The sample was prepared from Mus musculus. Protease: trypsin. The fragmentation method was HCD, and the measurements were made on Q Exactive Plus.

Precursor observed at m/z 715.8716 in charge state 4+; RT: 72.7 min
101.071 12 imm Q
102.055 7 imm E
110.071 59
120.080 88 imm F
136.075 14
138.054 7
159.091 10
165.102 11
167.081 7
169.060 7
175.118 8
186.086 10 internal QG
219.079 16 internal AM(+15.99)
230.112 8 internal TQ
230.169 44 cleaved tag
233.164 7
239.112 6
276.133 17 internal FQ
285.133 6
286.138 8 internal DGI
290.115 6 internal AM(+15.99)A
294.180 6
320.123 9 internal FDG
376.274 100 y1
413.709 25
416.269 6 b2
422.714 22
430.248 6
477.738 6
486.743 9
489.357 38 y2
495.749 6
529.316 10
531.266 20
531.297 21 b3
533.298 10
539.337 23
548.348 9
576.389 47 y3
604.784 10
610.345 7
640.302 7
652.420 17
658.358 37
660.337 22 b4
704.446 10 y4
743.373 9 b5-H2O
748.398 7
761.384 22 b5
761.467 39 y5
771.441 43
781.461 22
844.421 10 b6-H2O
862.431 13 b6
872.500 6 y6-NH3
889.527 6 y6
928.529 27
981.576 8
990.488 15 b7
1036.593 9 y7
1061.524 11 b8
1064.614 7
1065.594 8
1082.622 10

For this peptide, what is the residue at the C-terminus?
K (lysine).

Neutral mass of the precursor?
(m/z − 1.00728) × 4 = 2859.457 Da.

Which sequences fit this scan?
(+229.16)-SVDETTQAM(+15.99)AFDGIIFQGQSLK(+229.16)
Chance of being right: 0.99

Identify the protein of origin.
Splicing factor U2AF 65 kDa subunit (U2af2, P26369), residues 204 to 225.

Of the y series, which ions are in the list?
y1, y2, y3, y4, y5, y6 and y7.